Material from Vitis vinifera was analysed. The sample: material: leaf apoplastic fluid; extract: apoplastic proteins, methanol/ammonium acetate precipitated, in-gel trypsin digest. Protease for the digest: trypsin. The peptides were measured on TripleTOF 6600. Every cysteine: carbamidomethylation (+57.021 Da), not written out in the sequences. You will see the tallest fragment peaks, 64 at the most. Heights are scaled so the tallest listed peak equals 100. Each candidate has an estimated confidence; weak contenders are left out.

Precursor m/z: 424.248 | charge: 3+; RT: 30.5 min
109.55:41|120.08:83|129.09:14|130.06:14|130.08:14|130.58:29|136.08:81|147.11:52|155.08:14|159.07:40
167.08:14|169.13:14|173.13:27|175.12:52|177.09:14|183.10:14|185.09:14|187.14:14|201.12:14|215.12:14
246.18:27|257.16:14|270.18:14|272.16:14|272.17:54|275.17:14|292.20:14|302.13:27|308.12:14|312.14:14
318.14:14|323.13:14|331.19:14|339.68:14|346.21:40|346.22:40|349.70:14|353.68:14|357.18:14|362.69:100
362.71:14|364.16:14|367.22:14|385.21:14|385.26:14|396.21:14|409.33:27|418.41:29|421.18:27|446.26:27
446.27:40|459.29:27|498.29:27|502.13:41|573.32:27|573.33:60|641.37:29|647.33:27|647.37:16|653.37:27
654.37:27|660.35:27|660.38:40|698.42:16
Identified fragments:
- y5+, 573.33
- y1+, 147.11
- y3+, 346.21
- y6+, 660.38
- y4+, 459.29
- b4+, 498.29
- b6+, 698.42
- y2-H2O+, 257.16
- y2+, 275.17
- b6++, 349.70
- b3+, 385.21
Ranked matches:
* [Delta:H(2)C(2)]-TKELLSNLAQK (probable, 85%)
Intensity explained: 19% | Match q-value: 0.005 | Neutral mass: 1269.722 Da | Order not fixed by the main ion series: T1-E3